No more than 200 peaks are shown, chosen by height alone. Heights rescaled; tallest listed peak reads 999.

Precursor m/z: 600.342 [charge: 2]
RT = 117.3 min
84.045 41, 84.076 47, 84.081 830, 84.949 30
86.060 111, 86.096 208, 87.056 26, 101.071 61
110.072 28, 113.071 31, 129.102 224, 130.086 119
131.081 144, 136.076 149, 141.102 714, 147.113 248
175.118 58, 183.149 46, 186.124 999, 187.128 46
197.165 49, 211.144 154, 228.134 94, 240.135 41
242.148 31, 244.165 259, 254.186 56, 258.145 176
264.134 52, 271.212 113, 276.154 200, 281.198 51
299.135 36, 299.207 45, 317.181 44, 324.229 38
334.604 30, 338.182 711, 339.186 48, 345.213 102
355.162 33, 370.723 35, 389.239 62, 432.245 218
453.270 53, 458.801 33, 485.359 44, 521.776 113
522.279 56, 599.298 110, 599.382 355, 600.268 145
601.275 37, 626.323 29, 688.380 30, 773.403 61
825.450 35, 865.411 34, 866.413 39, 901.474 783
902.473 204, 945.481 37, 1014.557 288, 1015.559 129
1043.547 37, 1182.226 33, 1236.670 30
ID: [+57.0215]-KIGANNIGVEK - about even or K[+57.0215]IGANNIGVEK - less likely
Protein match: Large ribosomal subunit protein bL19 (rplS, P56044)
Protein positions: 65-75
Protein's organism: Helicobacter pylori
Peak labels, assuming the first: 84.05 [imm. E-H2O]; 84.08 [imm. K-NH3]; 86.10 [imm. L/I]; 87.06 [imm. N]; 129.10 [y1-H2O]; 130.09 [y1-NH3]; 147.11 [y1]; 186.12 [b1]; 187.13 [b1 13C]; 228.13 [int(NI)]; 242.15 [int(IGA)]; 258.15 [y2-H2O]; 271.21 [a2]; 276.15 [y2]; 281.20 [b2-H2O]; 299.21 [b2]; 432.25 [y4]; 825.45 [b8]; 901.47 [y9]; 902.47 [y9 13C]; 1014.56 [y10]; 1015.56 [y10 13C]

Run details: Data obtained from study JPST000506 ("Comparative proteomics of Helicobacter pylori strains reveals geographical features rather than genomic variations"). Sample details: organism: Helicobacter pylori. Peptides were produced with trypsin as the protease.